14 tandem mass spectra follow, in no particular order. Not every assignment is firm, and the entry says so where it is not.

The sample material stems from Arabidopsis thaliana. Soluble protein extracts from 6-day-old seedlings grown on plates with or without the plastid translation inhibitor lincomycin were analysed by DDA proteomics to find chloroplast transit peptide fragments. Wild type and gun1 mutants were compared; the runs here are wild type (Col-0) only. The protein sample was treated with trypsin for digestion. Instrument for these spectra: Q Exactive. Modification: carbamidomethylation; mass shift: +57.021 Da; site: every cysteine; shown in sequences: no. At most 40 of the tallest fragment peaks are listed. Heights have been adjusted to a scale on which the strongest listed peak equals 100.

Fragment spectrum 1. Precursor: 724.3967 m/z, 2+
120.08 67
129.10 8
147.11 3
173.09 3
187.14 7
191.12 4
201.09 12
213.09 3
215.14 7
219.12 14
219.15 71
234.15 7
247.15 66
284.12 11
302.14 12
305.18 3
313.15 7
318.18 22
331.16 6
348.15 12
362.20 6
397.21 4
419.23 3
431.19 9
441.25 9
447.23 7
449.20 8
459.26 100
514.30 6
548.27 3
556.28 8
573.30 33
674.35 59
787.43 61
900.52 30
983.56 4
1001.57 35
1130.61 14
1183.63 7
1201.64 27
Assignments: {"147.11": "y1+ +K", "234.15": "y2+ +S", "305.18": "y3+ +A", "362.20": "y4+ +G", "459.26": "y5+ +P", "573.30": "y6+ +N", "674.35": "y7+ +T", "787.43": "y8+ +L", "900.52": "y9+ +L", "1001.57": "y10+ +T", "1130.61": "y11+ +E", "1201.64": "y12+ +A", "247.15": "b2+ +VF", "318.18": "b3+ +A", "447.23": "b4+ +E", "548.27": "b5+ +T", "129.10": "y1-H2O+", "441.25": "y5-H2O+", "556.28": "y6-NH3+", "983.56": "y10-H2O+", "1183.63": "y12-H2O+", "219.15": "a2+", "419.23": "a4+", "173.09": "int. AE-CO", "187.14": "int. TL-CO", "191.12": "int. FA-CO", "201.09": "int. AE", "215.14": "int. TL", "219.12": "int. FA", "284.12": "int. AET-H2O", "302.14": "int. AET", "313.15": "int. TNP", "348.15": "int. FAE", "449.20": "int. FAET", "120.08": "imm F"}
Interpretation: VFAETLLTNPGASK - firm

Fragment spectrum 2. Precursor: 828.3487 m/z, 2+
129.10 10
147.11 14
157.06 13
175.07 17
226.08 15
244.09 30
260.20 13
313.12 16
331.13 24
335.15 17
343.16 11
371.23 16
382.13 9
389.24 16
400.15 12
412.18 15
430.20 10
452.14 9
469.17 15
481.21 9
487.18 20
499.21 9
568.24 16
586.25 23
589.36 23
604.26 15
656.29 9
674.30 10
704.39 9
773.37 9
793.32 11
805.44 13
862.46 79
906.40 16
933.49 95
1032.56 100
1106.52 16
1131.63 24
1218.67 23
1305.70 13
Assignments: {"335.15": "y2+ +CR", "793.32": "y6+", "906.40": "y7+ +L", "1106.52": "y9+ +SI"}
Interpretation: CGNM[Oxidation]ASILEVDDCR - good

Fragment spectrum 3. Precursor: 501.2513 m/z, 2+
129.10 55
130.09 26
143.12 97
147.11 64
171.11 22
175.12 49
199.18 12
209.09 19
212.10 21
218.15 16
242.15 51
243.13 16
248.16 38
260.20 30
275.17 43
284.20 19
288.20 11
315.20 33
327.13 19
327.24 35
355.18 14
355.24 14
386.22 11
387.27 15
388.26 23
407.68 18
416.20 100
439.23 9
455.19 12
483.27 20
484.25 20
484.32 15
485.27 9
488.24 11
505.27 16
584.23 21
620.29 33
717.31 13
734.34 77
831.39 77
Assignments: {"147.11": "y1+ +K", "248.16": "y2+ +T", "505.27": "y4+ +QE", "620.29": "y5+ +D", "734.34": "y6+ +N", "831.39": "y7+ +P", "416.20": "y7++", "171.11": "b2+ +GL", "129.10": "y1-H2O+", "130.09": "y1-NH3+", "488.24": "y4-NH3+", "717.31": "y6-NH3+", "407.68": "y7-NH3++", "143.12": "a2+", "212.10": "int. PN", "327.13": "int. PND", "455.19": "int. PNDQ", "584.23": "int. PNDQE"}
Interpretation: GLPNDQETK - firm

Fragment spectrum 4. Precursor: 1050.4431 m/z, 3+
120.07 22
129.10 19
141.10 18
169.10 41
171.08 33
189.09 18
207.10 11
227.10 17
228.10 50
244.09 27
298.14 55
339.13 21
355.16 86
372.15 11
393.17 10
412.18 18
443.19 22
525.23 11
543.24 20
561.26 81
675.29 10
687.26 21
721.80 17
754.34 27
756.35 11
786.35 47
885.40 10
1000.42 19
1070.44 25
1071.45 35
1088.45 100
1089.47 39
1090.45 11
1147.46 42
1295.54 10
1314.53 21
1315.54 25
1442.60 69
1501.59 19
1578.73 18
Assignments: {"120.07": "y1+ +T", "207.10": "y2+ +S", "393.17": "y4+ +EG", "561.26": "y6+ +PA", "675.29": "y7+ +N", "244.09": "b3+ +GGE", "372.15": "b4+ +Q", "443.19": "b5+ +A", "687.26": "b7+ +DE", "1088.45": "b11+", "1314.53": "b13+ +PE", "1442.60": "b14+ +Q", "721.80": "b14++", "189.09": "y2-H2O+", "543.24": "y6-H2O+", "1070.44": "b11-H2O+", "141.10": "int. PA-CO", "169.10": "int. PA", "227.10": "int. EP", "298.14": "int. PAE", "355.16": "int. PEQ", "412.18": "int. ENPA", "1315.54": "b13+ isotope"}
Interpretation: GGEQADEGKSEPEQPASAEAM[Oxidation]ETENPAEGST - good

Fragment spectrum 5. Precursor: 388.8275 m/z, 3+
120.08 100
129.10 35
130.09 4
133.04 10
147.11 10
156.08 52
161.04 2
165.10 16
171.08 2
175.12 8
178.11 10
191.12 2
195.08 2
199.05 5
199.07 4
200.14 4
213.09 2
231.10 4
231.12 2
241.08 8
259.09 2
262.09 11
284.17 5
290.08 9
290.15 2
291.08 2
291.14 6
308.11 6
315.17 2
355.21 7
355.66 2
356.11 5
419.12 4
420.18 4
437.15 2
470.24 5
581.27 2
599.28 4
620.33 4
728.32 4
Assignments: {"156.08": "y1+ +H", "284.17": "y2+ +K", "355.21": "y3+ +A", "178.11": "y3++", "470.24": "y4+ +D", "599.28": "y5+ +E", "728.32": "y6+ +E", "308.11": "b2+ +FC", "437.15": "b3+ +E", "581.27": "y5-H2O+", "291.14": "y5-H2O++", "355.66": "y6-H2O++", "420.18": "y7-H2O++", "200.14": "int. AK", "231.10": "int. EE-CO", "241.08": "int. EE-H2O", "259.09": "int. EE", "262.09": "int. CE-CO", "290.08": "int. CE", "315.17": "int. DAK", "419.12": "int. CEE", "120.08": "imm F", "133.04": "imm C(cam)"}
Interpretation: FCEEEDAKH - firm

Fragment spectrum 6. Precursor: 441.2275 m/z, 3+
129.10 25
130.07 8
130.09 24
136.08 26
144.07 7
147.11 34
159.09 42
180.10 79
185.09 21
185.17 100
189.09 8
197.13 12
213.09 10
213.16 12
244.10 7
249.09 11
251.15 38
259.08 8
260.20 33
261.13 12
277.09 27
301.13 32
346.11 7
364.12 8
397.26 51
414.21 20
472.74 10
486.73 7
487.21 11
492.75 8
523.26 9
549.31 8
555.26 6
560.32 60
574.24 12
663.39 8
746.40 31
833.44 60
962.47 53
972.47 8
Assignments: {"147.11": "y1+ +K", "260.20": "y2+ +L", "397.26": "y3+ +H", "560.32": "y4+ +Y", "746.40": "y5+ +W", "833.44": "y6+ +S", "962.47": "y7+ +E", "555.26": "y8++ +M[Oxidation]", "213.16": "b2+ +VL", "129.10": "y1-H2O+", "130.09": "y1-NH3+", "472.74": "y7-H2O++", "523.26": "y8-CH4SO++", "185.17": "a2+", "249.09": "int. M[Oxidation]E-CO", "251.15": "int. HL", "259.08": "int. M[Oxidation]E-H2O", "261.13": "int. LM[Oxidation]", "277.09": "int. M[Oxidation]E", "301.13": "int. YH", "364.12": "int. M[Oxidation]ES", "414.21": "int. YHL", "487.21": "int. WYH", "574.24": "int. SWYH", "136.08": "imm Y", "159.09": "imm W"}
Interpretation: VLM[Oxidation]ESWYHLK - firm

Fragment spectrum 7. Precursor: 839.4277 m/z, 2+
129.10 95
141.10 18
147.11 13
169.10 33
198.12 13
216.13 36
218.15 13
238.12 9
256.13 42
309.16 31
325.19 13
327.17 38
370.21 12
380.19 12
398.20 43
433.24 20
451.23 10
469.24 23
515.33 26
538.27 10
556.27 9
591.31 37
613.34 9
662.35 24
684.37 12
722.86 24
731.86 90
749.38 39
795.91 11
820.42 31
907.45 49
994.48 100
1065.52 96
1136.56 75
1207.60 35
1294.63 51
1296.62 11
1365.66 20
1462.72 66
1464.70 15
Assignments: {"147.11": "y1+ +K", "218.15": "y2+ +A", "433.24": "y4+ +SQ", "591.31": "y6+ +GT", "662.35": "y7+ +A", "749.38": "y8+ +S", "820.42": "y9+ +A", "907.45": "y10+ +S", "994.48": "y11+ +S", "1065.52": "y12+ +A", "1136.56": "y13+ +A", "1207.60": "y14+ +A", "1294.63": "y15+ +S", "1365.66": "y16+ +A", "1462.72": "y17+ +P", "731.86": "y17++", "795.91": "y18++ +K", "216.13": "b2+ +SK", "613.34": "b7+", "684.37": "b8+ +A", "129.10": "y1-H2O+", "722.86": "y17-H2O++", "198.12": "b2-H2O+", "141.10": "int. PA-CO", "169.10": "int. PA", "238.12": "int. PAS-H2O", "256.13": "int. PAS", "327.17": "int. PASA", "398.20": "int. PASAA", "469.24": "int. PASAAA"}
Interpretation: SKPASAAASSASAGTSQAK - firm

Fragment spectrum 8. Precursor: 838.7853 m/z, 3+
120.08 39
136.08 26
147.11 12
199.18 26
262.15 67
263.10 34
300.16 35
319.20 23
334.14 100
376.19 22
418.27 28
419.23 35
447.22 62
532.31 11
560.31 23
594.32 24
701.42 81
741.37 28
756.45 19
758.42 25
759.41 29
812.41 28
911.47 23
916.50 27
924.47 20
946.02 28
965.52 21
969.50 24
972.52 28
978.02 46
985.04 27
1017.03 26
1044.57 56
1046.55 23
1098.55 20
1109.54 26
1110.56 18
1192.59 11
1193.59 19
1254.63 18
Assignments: {"147.11": "y1+ +K", "319.20": "y3+ +AT", "418.27": "y4+ +V", "701.42": "y7+ +PSV", "916.50": "y9+ +SQ", "1044.57": "y11+ +GA", "978.02": "y21++", "263.10": "b2+ +FD", "334.14": "b3+ +A", "447.22": "b4+ +I", "560.31": "b5+ +L", "969.50": "b10+", "946.02": "y21-CH4SO++", "419.23": "a4+", "532.31": "a5+", "300.16": "int. DAI", "120.08": "imm F"}
Interpretation: FDAILPPGTGAIM[Oxidation]AVGASQPSVVATK - good

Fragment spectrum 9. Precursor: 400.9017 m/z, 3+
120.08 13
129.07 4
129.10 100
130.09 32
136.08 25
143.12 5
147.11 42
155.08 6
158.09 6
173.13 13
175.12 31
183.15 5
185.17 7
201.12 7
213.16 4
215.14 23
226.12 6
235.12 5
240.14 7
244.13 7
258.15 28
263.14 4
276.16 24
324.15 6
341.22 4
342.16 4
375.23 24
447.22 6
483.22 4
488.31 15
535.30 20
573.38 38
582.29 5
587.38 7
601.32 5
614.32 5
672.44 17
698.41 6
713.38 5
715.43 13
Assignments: {"147.11": "y1+ +K", "276.16": "y2+ +E", "375.23": "y3+ +V", "488.31": "y4+ +I", "587.38": "y5+ +V", "715.43": "y6+ +Q", "614.32": "b5+", "713.38": "b6+ +V", "129.10": "y1-H2O+", "130.09": "y1-NH3+", "258.15": "y2-H2O+", "698.41": "y6-NH3+", "535.30": "y9-H2O++", "235.12": "b4-NH3++", "215.14": "a2+", "185.17": "int. VI-CO", "213.16": "int. VI", "244.13": "int. DK", "341.22": "int. QVI"}
Interpretation: IEDKQVIVEK - firm

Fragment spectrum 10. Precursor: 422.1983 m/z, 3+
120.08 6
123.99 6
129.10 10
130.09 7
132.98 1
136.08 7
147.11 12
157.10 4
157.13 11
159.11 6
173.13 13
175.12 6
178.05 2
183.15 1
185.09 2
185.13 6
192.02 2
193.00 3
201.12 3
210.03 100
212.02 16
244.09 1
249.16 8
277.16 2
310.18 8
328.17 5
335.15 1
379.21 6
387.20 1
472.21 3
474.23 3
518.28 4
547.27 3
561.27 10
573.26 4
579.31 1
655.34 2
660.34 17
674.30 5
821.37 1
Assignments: {"175.12": "y1+ +R", "335.15": "y2+ +C", "472.21": "y3+ +H", "573.26": "y4+ +T", "674.30": "y5+ +T", "821.37": "y6+ +F", "201.12": "b2+ +TV", "173.13": "a2+", "120.08": "imm F"}
Interpretation: TVENFTTHCR - good

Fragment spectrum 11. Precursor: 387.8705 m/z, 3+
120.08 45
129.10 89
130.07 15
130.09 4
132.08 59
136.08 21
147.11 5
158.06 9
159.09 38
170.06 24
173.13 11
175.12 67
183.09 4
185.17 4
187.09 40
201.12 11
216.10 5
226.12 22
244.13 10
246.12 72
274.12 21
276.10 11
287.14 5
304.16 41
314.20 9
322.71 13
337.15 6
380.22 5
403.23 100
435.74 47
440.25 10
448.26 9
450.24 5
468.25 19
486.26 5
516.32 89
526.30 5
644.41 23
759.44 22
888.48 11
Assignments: {"175.12": "y1+ +R", "304.16": "y2+ +E", "403.23": "y3+ +V", "516.32": "y4+ +L", "644.41": "y5+ +K", "322.71": "y5++", "759.44": "y6+ +D", "380.22": "y6++", "888.48": "y7+ +E", "274.12": "b2+ +SW", "287.14": "y2-NH3+", "314.20": "y5-NH3++", "435.74": "y7-H2O++", "246.12": "a2+", "244.13": "int. DK", "486.26": "int. EDKL", "159.09": "imm W"}
Interpretation: SWEDKLVER - firm

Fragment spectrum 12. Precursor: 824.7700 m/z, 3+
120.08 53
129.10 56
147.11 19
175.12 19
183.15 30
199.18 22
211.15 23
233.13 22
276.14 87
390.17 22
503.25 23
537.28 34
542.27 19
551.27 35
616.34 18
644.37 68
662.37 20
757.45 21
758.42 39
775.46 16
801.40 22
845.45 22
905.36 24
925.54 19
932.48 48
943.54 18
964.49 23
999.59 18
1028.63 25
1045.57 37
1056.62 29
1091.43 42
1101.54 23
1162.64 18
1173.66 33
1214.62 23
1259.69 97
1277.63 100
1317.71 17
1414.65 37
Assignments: {"147.11": "y1+ +K", "662.37": "y6+", "775.46": "y7+ +L", "1317.71": "y12+", "801.40": "b8+", "644.37": "y6-H2O+", "757.45": "y7-H2O+", "943.54": "y8-H2O+", "1045.57": "y9-NH3+", "129.10": "a2+"}
Interpretation: GVHLSGYSPLGSPGTTWLTSDVLK - tentative

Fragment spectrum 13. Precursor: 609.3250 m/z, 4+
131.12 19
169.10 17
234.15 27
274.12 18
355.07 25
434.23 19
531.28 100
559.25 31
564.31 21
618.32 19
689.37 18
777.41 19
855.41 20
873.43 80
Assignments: {"234.15": "y2+ +SK", "434.23": "y4+ +AE", "531.28": "y5+ +P", "618.32": "y6+ +S", "873.43": "y9+ +PSA", "274.12": "b2+ +IC", "559.25": "b5+ +DGI", "169.10": "int. PA"}
Interpretation: ICDGILNVLEAHLIPSASPAESK - good

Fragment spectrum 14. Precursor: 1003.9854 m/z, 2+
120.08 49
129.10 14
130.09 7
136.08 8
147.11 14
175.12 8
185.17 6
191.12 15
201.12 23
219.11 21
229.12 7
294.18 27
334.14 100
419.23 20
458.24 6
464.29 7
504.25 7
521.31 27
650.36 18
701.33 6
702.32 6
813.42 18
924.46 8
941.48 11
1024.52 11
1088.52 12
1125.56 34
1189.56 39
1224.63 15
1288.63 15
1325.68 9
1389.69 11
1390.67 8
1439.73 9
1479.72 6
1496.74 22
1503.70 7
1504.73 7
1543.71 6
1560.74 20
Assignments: {"147.11": "y1+ +K", "294.18": "y2+ +F", "464.29": "y4+ +GI", "521.31": "y5+ +G", "650.36": "y6+ +E", "813.42": "y7+ +Y", "941.48": "y8+ +Q", "1088.52": "y9+ +M[Oxidation]", "1189.56": "y10+ +T", "1288.63": "y11+ +V", "1389.69": "y12+ +T", "1503.70": "y13+ +N", "1560.74": "y14+ +G", "219.11": "b2+ +FA", "334.14": "b3+ +D", "504.25": "b5+ +IG", "129.10": "y1-H2O+", "130.09": "y1-NH3+", "924.46": "y8-NH3+", "1024.52": "y9-CH4SO+", "1125.56": "y10-CH4SO+", "1224.63": "y11-CH4SO+", "1325.68": "y12-CH4SO+", "1439.73": "y13-CH4SO+", "1496.74": "y14-CH4SO+", "1543.71": "y14-NH3+", "701.33": "b7-H2O+", "702.32": "b7-NH3+", "191.12": "a2+", "201.12": "int. TV", "229.12": "int. DI", "120.08": "imm F", "136.08": "imm Y"}
Interpretation: FADIGNTVTM[Oxidation]QYEGGIFK - firm